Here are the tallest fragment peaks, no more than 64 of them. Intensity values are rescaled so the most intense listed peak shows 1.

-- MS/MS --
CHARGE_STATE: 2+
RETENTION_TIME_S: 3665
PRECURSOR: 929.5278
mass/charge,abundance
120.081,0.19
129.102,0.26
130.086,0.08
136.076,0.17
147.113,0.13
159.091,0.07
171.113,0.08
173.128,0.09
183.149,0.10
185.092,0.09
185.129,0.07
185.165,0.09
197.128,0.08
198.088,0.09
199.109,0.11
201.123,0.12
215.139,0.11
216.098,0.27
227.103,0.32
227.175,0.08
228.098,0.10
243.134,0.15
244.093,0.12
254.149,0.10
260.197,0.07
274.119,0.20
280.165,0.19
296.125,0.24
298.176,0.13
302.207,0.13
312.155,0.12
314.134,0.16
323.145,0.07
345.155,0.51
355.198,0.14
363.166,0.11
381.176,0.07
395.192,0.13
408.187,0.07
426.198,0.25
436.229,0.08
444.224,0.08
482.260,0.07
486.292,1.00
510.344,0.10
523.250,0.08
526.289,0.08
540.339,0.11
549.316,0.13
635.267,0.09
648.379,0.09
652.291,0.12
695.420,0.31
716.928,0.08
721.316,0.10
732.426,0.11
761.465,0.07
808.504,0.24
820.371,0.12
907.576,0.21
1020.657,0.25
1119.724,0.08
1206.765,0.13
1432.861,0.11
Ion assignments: 147.11 y1 +K, 260.20 y2 +L, 510.34 y4 +HI, 695.42 y6 +GQ, 808.50 y7 +I, 907.58 y8 +V, 1020.66 y9 +L, 1119.72 y10 +V, 1206.77 y11 +S, 1432.86 y13 +PE, 716.93 y13^2, 312.16 b3 +(pyro)-QVT, 426.20 b4 +N, 523.25 b5 +P, 652.29 b6 +E, 129.10 y1-18, 130.09 y1-17, 408.19 b4-18, 635.27 b6-17, 721.32 b7-18, 296.13 internal-PES-18, 314.13 internal-PES, 323.15 internal-GQH, 436.23 internal-IGQH, 526.29 internal-PESVL
Proposed peptide: (pyro)-QVTNPESVLVIGQHILK - 0.99
Chemical formula: C84H140N22O25
Theoretical neutral mass: 1857.0360 Da
Precursor error: +2.7 ppm
Explained intensity: 37%
Backbone bonds with an ion: 12 of 16
Protein match: Tyrosine--tRNA ligase, mitochondrial (Yars2, Q8BYL4)
Location: 435-451

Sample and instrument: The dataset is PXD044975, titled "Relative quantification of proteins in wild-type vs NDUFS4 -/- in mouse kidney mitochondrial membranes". The sample derives from Mus musculus. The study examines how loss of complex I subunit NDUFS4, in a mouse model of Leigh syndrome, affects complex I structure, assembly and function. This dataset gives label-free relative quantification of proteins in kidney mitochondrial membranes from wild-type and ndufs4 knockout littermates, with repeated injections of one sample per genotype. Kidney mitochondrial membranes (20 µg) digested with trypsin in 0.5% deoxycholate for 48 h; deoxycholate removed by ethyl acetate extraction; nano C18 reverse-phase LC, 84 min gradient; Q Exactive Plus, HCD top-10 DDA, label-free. Enzyme used for proteolysis: trypsin. The fragmentation method was HCD.